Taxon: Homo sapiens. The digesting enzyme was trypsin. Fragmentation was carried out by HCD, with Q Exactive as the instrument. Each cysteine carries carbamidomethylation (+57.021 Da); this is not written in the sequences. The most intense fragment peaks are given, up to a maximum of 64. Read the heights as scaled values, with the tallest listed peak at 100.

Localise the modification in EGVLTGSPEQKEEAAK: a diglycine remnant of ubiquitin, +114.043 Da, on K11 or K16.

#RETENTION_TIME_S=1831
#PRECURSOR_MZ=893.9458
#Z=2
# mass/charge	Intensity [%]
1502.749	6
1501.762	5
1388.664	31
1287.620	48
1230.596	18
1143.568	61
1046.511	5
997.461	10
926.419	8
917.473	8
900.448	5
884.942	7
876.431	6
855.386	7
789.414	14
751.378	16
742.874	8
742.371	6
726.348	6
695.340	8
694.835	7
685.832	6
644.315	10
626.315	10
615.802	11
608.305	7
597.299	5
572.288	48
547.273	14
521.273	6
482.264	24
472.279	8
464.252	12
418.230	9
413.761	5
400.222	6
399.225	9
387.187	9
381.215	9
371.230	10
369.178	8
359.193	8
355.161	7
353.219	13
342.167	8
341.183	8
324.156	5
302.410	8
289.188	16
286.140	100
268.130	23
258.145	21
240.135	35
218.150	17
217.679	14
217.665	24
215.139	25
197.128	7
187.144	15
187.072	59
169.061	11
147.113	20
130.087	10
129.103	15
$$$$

With the modification at K11, the peptide reads EGVLTGSPEQK[GG]EEAAK. Ion(s) y1 at 147.113, y2 at 218.150 and y3 at 289.188: match for K11, no match for K16.

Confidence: 99%
Marked peaks: 286.140 is b3 | 1143.568 is y9 | 187.072 is b2 | 1287.620 is y11 | 572.288 is y9²⁺ | 1388.664 is y12 | 215.139 is LT internal | 482.264 is b5-H2O | 268.130 is b3-H2O | 258.145 is a3 | 147.113 is y1 | 1230.596 is y10 | 218.150 is y2 | 289.188 is y3 | 751.378 is y13²⁺ | 187.144 is LT-CO internal | 129.103 is y1-H2O | 789.414 is y6 | 547.273 is y5 | 169.061 is b2-H2O | 615.802 is y10²⁺ | 371.230 is a4 | 626.315 is b7-H2O | 130.087 is y1-NH3 | 399.225 is b4 | 418.230 is y4 | 381.215 is b4-H2O | 359.193 is LTGS internal | 695.340 is y12²⁺ 13C | 917.473 is y7 | 742.874 is y13-NH3²⁺ | 855.386 is PEQK[GG]EE internal | 884.942 is p-H2O²⁺ | 197.128 is LT-H2O internal | 694.835 is y12²⁺ | 355.161 is PEQ internal | 400.222 is y4-H2O | 685.832 is y12-H2O²⁺ | 742.371 is y13-H2O²⁺ | 726.348 is PEQK[GG]E internal | 597.299 is PEQK[GG] internal | 1046.511 is y8 | 1501.762 is y13 | 900.448 is y7-NH3